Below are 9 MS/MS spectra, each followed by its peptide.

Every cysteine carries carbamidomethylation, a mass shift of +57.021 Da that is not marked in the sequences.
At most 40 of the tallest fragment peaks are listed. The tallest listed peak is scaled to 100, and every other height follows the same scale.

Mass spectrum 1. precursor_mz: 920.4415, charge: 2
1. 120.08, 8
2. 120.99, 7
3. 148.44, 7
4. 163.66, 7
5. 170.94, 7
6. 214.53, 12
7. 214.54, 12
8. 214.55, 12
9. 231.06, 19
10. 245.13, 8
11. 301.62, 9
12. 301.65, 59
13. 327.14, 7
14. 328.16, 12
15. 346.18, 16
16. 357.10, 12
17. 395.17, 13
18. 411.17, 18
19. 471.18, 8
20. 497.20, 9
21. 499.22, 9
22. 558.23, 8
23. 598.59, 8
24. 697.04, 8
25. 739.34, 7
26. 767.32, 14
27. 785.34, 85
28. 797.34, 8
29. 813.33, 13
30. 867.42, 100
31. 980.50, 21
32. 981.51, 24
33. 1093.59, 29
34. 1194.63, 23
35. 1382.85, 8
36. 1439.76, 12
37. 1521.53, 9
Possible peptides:
1. DDGNPFTLLGSSDFNIK: probable
PTMs: none
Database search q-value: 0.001
Labelled peaks:
1. 120.08, 8 imm(F)
2. 120.99, 7 none
3. 148.44, 7 none
4. 163.66, 7 none
5. 170.94, 7 none
6. 214.53, 12 none
7. 214.54, 12 none
8. 214.55, 12 none
9. 231.06, 19 b2
10. 245.13, 8 none
11. 301.62, 9 none
12. 301.65, 59 none
13. 327.14, 7 none
14. 328.16, 12 PFT-H2O internal
15. 346.18, 16 PFT internal
16. 357.10, 12 none
17. 395.17, 13 none
18. 411.17, 18 none
19. 471.18, 8 none
20. 497.20, 9 none
21. 499.22, 9 none
22. 558.23, 8 none
23. 598.59, 8 none
24. 697.04, 8 none
25. 739.34, 7 none
26. 767.32, 14 none
27. 785.34, 85 none
28. 797.34, 8 none
29. 813.33, 13 none
30. 867.42, 100 y8
31. 980.50, 21 y9
32. 981.51, 24 y9 13C
33. 1093.59, 29 y10
34. 1194.63, 23 y11
35. 1382.85, 8 none
36. 1439.76, 12 none
37. 1521.53, 9 none

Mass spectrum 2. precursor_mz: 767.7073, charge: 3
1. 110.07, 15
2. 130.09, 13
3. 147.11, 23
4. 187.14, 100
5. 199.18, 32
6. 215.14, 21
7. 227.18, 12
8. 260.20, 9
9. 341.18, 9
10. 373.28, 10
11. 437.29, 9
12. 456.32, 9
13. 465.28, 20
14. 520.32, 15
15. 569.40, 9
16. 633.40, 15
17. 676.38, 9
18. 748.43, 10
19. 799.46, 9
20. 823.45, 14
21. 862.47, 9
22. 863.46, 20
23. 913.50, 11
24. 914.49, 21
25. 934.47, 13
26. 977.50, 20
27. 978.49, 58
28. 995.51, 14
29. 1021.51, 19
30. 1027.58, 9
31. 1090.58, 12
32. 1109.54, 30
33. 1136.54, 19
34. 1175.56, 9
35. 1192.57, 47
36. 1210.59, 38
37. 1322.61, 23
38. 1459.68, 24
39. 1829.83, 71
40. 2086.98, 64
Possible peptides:
1. TISGLPCLHWDSPSVQQYGR: probable
PTMs: only the fixed ones
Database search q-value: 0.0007
Source protein: Prothrombin (f2.S, Q6DFJ5)
Organism: Xenopus laevis
Labelled peaks:
1. 110.07, 15 imm(H)
2. 130.09, 13 none
3. 147.11, 23 none
4. 187.14, 100 a2
5. 199.18, 32 none
6. 215.14, 21 b2
7. 227.18, 12 none
8. 260.20, 9 none
9. 341.18, 9 b4-H2O
10. 373.28, 10 none
11. 437.29, 9 none
12. 456.32, 9 none
13. 465.28, 20 none
14. 520.32, 15 none
15. 569.40, 9 none
16. 633.40, 15 none
17. 676.38, 9 none
18. 748.43, 10 none
19. 799.46, 9 none
20. 823.45, 14 none
21. 862.47, 9 none
22. 863.46, 20 none
23. 913.50, 11 none
24. 914.49, 21 none
25. 934.47, 13 y8
26. 977.50, 20 none
27. 978.49, 58 none
28. 995.51, 14 none
29. 1021.51, 19 y9
30. 1027.58, 9 none
31. 1090.58, 12 none
32. 1109.54, 30 none
33. 1136.54, 19 y10
34. 1175.56, 9 none
35. 1192.57, 47 none
36. 1210.59, 38 none
37. 1322.61, 23 y11
38. 1459.68, 24 y12
39. 1829.83, 71 y15
40. 2086.98, 64 y18

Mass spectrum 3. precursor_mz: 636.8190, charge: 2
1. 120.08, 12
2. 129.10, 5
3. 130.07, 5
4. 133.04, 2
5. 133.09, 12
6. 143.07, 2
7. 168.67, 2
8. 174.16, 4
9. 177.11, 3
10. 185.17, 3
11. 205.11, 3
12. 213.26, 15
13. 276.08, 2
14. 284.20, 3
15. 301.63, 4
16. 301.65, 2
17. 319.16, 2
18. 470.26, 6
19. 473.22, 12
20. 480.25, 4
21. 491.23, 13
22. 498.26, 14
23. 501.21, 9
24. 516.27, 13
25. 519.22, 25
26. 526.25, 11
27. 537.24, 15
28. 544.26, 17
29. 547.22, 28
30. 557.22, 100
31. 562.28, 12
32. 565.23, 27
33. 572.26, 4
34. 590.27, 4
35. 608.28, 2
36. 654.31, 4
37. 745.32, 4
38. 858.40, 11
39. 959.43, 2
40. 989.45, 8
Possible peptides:
1. LGIMGFFSTGDK: probable
PTMs: none
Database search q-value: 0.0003
Labelled peaks:
1. 120.08, 12 imm(F)
2. 129.10, 5 y1-H2O
3. 130.07, 5 none
4. 133.04, 2 none
5. 133.09, 12 none
6. 143.07, 2 none
7. 168.67, 2 none
8. 174.16, 4 none
9. 177.11, 3 none
10. 185.17, 3 none
11. 205.11, 3 none
12. 213.26, 15 none
13. 276.08, 2 none
14. 284.20, 3 b3
15. 301.63, 4 none
16. 301.65, 2 none
17. 319.16, 2 y3
18. 470.26, 6 none
19. 473.22, 12 none
20. 480.25, 4 none
21. 491.23, 13 none
22. 498.26, 14 none
23. 501.21, 9 none
24. 516.27, 13 none
25. 519.22, 25 none
26. 526.25, 11 none
27. 537.24, 15 none
28. 544.26, 17 none
29. 547.22, 28 none
30. 557.22, 100 none
31. 562.28, 12 none
32. 565.23, 27 none
33. 572.26, 4 none
34. 590.27, 4 none
35. 608.28, 2 none
36. 654.31, 4 y6
37. 745.32, 4 none
38. 858.40, 11 y8
39. 959.43, 2 none
40. 989.45, 8 y9

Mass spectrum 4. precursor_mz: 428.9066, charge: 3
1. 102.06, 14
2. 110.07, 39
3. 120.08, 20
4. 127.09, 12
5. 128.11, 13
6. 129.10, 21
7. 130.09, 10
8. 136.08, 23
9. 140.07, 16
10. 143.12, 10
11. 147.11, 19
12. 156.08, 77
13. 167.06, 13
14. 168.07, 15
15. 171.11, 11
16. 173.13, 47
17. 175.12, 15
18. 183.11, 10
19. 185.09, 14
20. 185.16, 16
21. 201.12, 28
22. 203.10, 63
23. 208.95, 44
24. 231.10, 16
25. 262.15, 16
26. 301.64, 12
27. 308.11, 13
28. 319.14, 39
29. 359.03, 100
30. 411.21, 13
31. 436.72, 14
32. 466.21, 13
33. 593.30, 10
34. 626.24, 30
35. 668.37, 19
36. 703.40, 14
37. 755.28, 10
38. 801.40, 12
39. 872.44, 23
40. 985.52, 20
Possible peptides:
1. VTVIAAHNNAFK: confident
PTMs: none
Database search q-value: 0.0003
Source protein: Transforming growth factor-beta-induced protein ig-h3 (tgfbi.L, Q5PQ61)
Organism: Xenopus laevis
Labelled peaks:
1. 102.06, 14 none
2. 110.07, 39 imm(H)
3. 120.08, 20 imm(F)
4. 127.09, 12 none
5. 128.11, 13 none
6. 129.10, 21 y1-H2O
7. 130.09, 10 y1-NH3
8. 136.08, 23 none
9. 140.07, 16 none
10. 143.12, 10 none
11. 147.11, 19 y1
12. 156.08, 77 none
13. 167.06, 13 none
14. 168.07, 15 none
15. 171.11, 11 none
16. 173.13, 47 a2
17. 175.12, 15 none
18. 183.11, 10 y3(2+)
19. 185.09, 14 none
20. 185.16, 16 none
21. 201.12, 28 b2
22. 203.10, 63 none
23. 208.95, 44 none
24. 231.10, 16 none
25. 262.15, 16 none
26. 301.64, 12 none
27. 308.11, 13 none
28. 319.14, 39 none
29. 359.03, 100 none
30. 411.21, 13 none
31. 436.72, 14 y8(2+)
32. 466.21, 13 none
33. 593.30, 10 y5
34. 626.24, 30 none
35. 668.37, 19 none
36. 703.40, 14 none
37. 755.28, 10 none
38. 801.40, 12 y7
39. 872.44, 23 y8
40. 985.52, 20 y9

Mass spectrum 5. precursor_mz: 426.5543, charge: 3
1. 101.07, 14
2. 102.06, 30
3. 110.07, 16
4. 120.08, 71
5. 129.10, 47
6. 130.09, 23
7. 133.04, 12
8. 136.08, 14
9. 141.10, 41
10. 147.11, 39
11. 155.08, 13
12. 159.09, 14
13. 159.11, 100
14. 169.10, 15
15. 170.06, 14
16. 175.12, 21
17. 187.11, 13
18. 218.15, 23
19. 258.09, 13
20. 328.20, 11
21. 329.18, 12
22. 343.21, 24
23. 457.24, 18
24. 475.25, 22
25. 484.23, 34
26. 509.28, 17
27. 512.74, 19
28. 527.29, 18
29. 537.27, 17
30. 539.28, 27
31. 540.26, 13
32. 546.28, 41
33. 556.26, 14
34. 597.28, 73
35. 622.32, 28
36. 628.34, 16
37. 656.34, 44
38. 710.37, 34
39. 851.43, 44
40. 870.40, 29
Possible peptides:
1. SVRPSEFEQAK: confident
PTMs: none
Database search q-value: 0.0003
Source protein: Matrilin-1 (matn1.L, Q7SYT5)
Organism: Xenopus laevis
Labelled peaks:
1. 101.07, 14 imm(Q)
2. 102.06, 30 imm(E)
3. 110.07, 16 none
4. 120.08, 71 imm(F)
5. 129.10, 47 y1-H2O
6. 130.09, 23 y1-NH3
7. 133.04, 12 none
8. 136.08, 14 none
9. 141.10, 41 none
10. 147.11, 39 y1
11. 155.08, 13 none
12. 159.09, 14 none
13. 159.11, 100 a2
14. 169.10, 15 b2-H2O
15. 170.06, 14 none
16. 175.12, 21 none
17. 187.11, 13 b2
18. 218.15, 23 y2
19. 258.09, 13 none
20. 328.20, 11 y3-H2O
21. 329.18, 12 y3-NH3
22. 343.21, 24 b3
23. 457.24, 18 y4-H2O
24. 475.25, 22 y4
25. 484.23, 34 none
26. 509.28, 17 b5-H2O
27. 512.74, 19 none
28. 527.29, 18 b5
29. 537.27, 17 y9-H2O(2+)
30. 539.28, 27 none
31. 540.26, 13 none
32. 546.28, 41 y9(2+)
33. 556.26, 14 none
34. 597.28, 73 none
35. 622.32, 28 y5
36. 628.34, 16 a6
37. 656.34, 44 b6
38. 710.37, 34 none
39. 851.43, 44 none
40. 870.40, 29 none

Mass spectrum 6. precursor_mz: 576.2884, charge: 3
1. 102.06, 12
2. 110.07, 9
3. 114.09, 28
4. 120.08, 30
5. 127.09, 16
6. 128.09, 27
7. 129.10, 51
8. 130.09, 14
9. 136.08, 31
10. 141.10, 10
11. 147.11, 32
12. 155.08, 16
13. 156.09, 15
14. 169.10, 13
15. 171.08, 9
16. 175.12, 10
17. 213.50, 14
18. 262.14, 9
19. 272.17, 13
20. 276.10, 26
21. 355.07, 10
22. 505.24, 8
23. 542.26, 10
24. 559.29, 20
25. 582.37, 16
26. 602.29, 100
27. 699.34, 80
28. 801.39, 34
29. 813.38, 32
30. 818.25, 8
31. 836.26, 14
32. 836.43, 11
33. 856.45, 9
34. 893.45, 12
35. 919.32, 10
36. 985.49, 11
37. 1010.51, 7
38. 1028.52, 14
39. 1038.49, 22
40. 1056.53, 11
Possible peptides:
1. GPPGPSGPPGLGGPPGESGR: probable
PTMs: none
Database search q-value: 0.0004
Labelled peaks:
1. 102.06, 12 imm(E)
2. 110.07, 9 none
3. 114.09, 28 none
4. 120.08, 30 none
5. 127.09, 16 a2
6. 128.09, 27 none
7. 129.10, 51 none
8. 130.09, 14 none
9. 136.08, 31 none
10. 141.10, 10 none
11. 147.11, 32 none
12. 155.08, 16 b2
13. 156.09, 15 none
14. 169.10, 13 none
15. 171.08, 9 none
16. 175.12, 10 y1
17. 213.50, 14 none
18. 262.14, 9 none
19. 272.17, 13 none
20. 276.10, 26 none
21. 355.07, 10 none
22. 505.24, 8 y5
23. 542.26, 10 none
24. 559.29, 20 none
25. 582.37, 16 none
26. 602.29, 100 y6
27. 699.34, 80 y7
28. 801.39, 34 b10
29. 813.38, 32 y9
30. 818.25, 8 none
31. 836.26, 14 none
32. 836.43, 11 none
33. 856.45, 9 none
34. 893.45, 12 none
35. 919.32, 10 none
36. 985.49, 11 none
37. 1010.51, 7 b13-H2O
38. 1028.52, 14 b13
39. 1038.49, 22 none
40. 1056.53, 11 none

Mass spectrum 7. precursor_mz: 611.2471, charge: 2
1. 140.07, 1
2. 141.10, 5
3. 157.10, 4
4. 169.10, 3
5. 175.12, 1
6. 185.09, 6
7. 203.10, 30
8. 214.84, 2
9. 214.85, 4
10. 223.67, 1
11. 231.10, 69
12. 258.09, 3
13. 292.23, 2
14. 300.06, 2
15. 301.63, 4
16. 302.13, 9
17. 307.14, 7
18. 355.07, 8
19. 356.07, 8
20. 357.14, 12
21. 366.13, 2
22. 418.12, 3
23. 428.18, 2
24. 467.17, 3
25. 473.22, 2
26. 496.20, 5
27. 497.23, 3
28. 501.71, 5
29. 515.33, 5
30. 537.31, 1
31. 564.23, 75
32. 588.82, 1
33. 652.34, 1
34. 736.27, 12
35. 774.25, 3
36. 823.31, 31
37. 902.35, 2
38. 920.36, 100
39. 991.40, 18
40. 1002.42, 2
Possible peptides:
1. TEAPSGDPCCK: confident
PTMs: only the fixed ones
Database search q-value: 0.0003
Labelled peaks:
1. 140.07, 1 none
2. 141.10, 5 AP-CO internal
3. 157.10, 4 PS-CO internal
4. 169.10, 3 AP internal
5. 175.12, 1 none
6. 185.09, 6 PS internal
7. 203.10, 30 a2
8. 214.84, 2 none
9. 214.85, 4 none
10. 223.67, 1 none
11. 231.10, 69 b2
12. 258.09, 3 PC internal
13. 292.23, 2 none
14. 300.06, 2 none
15. 301.63, 4 none
16. 302.13, 9 b3
17. 307.14, 7 y2
18. 355.07, 8 none
19. 356.07, 8 none
20. 357.14, 12 PSGD internal
21. 366.13, 2 none
22. 418.12, 3 PCC internal
23. 428.18, 2 none
24. 467.17, 3 y3
25. 473.22, 2 none
26. 496.20, 5 y9(2+)
27. 497.23, 3 none
28. 501.71, 5 none
29. 515.33, 5 none
30. 537.31, 1 none
31. 564.23, 75 y4
32. 588.82, 1 none
33. 652.34, 1 none
34. 736.27, 12 y6
35. 774.25, 3 none
36. 823.31, 31 y7
37. 902.35, 2 y8-H2O
38. 920.36, 100 y8
39. 991.40, 18 y9
40. 1002.42, 2 none

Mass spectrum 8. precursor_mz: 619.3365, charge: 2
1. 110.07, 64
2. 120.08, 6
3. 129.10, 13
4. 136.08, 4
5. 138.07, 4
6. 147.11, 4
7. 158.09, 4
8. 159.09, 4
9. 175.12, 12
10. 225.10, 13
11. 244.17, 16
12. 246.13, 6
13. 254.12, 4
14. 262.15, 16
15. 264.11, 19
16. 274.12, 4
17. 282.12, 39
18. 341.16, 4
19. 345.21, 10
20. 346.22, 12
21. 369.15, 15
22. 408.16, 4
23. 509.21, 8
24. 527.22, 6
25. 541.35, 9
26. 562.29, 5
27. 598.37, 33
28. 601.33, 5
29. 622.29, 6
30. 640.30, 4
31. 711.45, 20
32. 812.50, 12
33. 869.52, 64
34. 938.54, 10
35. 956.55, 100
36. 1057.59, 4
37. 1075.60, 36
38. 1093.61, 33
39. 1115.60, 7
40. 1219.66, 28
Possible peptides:
1. SGHSGTIGPVGLR: confident
PTMs: none
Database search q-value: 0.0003
Source protein: Collagen type I alpha 2 L homeolog isoform X1 (col1a2.L, A0A1L8FVR5)
Organism: Xenopus laevis
Labelled peaks:
1. 110.07, 64 imm(H)
2. 120.08, 6 none
3. 129.10, 13 none
4. 136.08, 4 none
5. 138.07, 4 none
6. 147.11, 4 none
7. 158.09, 4 y1-NH3
8. 159.09, 4 none
9. 175.12, 12 y1
10. 225.10, 13 HS internal
11. 244.17, 16 none
12. 246.13, 6 none
13. 254.12, 4 a3
14. 262.15, 16 none
15. 264.11, 19 none
16. 274.12, 4 none
17. 282.12, 39 b3
18. 341.16, 4 a4
19. 345.21, 10 none
20. 346.22, 12 none
21. 369.15, 15 b4
22. 408.16, 4 b5-H2O
23. 509.21, 8 b6-H2O
24. 527.22, 6 b6
25. 541.35, 9 y5
26. 562.29, 5 none
27. 598.37, 33 y6
28. 601.33, 5 none
29. 622.29, 6 b7-H2O
30. 640.30, 4 b7
31. 711.45, 20 y7
32. 812.50, 12 y8
33. 869.52, 64 y9
34. 938.54, 10 y10-H2O
35. 956.55, 100 y10
36. 1057.59, 4 none
37. 1075.60, 36 y11-H2O
38. 1093.61, 33 y11
39. 1115.60, 7 none
40. 1219.66, 28 none

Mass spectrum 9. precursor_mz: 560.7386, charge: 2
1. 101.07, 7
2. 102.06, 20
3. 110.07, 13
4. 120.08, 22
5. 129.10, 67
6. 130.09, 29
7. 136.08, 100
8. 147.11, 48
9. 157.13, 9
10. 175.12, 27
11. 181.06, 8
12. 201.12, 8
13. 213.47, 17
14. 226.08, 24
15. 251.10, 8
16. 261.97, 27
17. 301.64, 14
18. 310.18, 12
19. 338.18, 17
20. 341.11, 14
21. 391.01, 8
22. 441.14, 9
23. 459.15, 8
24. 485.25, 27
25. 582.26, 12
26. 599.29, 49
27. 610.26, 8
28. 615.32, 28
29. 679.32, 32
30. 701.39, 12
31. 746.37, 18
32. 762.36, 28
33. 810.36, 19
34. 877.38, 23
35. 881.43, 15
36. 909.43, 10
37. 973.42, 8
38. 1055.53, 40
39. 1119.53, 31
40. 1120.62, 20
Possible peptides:
1. ENDYNFYR: confident
PTMs: none
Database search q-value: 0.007
Labelled peaks:
1. 101.07, 7 none
2. 102.06, 20 a1
3. 110.07, 13 none
4. 120.08, 22 imm(F)
5. 129.10, 67 none
6. 130.09, 29 none
7. 136.08, 100 imm(Y)
8. 147.11, 48 none
9. 157.13, 9 none
10. 175.12, 27 y1
11. 181.06, 8 none
12. 201.12, 8 none
13. 213.47, 17 none
14. 226.08, 24 b2-H2O
15. 251.10, 8 none
16. 261.97, 27 none
17. 301.64, 14 none
18. 310.18, 12 none
19. 338.18, 17 y2
20. 341.11, 14 b3-H2O
21. 391.01, 8 none
22. 441.14, 9 none
23. 459.15, 8 none
24. 485.25, 27 y3
25. 582.26, 12 y4-NH3
26. 599.29, 49 y4
27. 610.26, 8 none
28. 615.32, 28 none
29. 679.32, 32 none
30. 701.39, 12 none
31. 746.37, 18 none
32. 762.36, 28 y5
33. 810.36, 19 none
34. 877.38, 23 y6
35. 881.43, 15 none
36. 909.43, 10 none
37. 973.42, 8 none
38. 1055.53, 40 none
39. 1119.53, 31 none
40. 1120.62, 20 none

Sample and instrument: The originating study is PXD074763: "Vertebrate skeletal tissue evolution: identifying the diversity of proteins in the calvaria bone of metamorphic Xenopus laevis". Source organism: Xenopus laevis. The study characterises the protein composition of calvaria (frontoparietal) bone from metamorphic Xenopus laevis tadpoles, to compare variation between sister proteins produced by gene duplication. Bone matrix proteins were extracted sequentially with guanidine (E1) and then EDTA (E2) and analysed by shotgun proteomics. enzyme=trypsin. Data were collected on Q Exactive HF-X. Charge deconvolution was applied to those fragments whose charge was readable.